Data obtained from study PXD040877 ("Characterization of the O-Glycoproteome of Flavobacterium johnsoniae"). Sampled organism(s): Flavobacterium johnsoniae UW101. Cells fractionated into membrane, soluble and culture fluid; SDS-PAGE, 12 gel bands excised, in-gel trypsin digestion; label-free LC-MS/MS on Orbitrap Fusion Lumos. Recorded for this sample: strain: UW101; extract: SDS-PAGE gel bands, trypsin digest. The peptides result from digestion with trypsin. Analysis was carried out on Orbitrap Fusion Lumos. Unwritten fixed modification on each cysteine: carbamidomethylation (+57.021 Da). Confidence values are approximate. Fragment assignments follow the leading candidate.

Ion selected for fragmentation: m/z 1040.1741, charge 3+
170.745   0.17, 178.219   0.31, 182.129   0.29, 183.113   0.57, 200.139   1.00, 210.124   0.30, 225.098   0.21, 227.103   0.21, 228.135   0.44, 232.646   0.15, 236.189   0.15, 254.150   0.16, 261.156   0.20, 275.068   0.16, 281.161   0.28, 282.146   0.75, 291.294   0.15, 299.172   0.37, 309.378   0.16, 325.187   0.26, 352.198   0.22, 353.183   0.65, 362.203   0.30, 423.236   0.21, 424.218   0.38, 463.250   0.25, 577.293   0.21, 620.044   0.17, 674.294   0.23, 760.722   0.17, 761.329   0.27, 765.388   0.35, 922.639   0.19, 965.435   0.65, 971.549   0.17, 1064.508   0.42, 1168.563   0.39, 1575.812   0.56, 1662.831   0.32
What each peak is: a2 at 200.139 | b3-NH3 at 282.146 | b4-NH3 at 353.183 | y8 at 965.435 | y14 at 1575.812 | b2 at 228.135 | y9 at 1064.508 | y20²⁺ at 1168.563 | b5-NH3 at 424.218 | b3 at 299.172 | b8-H2O at 765.388 | y15 at 1662.831 | y3 at 362.203 | b2-H2O at 210.124 | b3-H2O at 281.161 | internal PEFYHS at 761.329 | y4 at 463.250 | internal PEFYH at 674.294 | b4-H2O at 352.198 | b5-H2O at 423.236 | y5 at 577.293 | internal PE at 227.103 | internal HS at 225.098 | y2 at 261.156
Sequence: QVAAAINDPEFYHSPLTSLVCVENTTNK
P(correct): 0.90
Mods: only the fixed ones | Chemical formula: C136H212N36O46S | Precursor mass error: -2.3 ppm | Matched intensity: 74% | Cleavages seen: 11 of 27 | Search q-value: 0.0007 | Taxon: Flavobacterium johnsoniae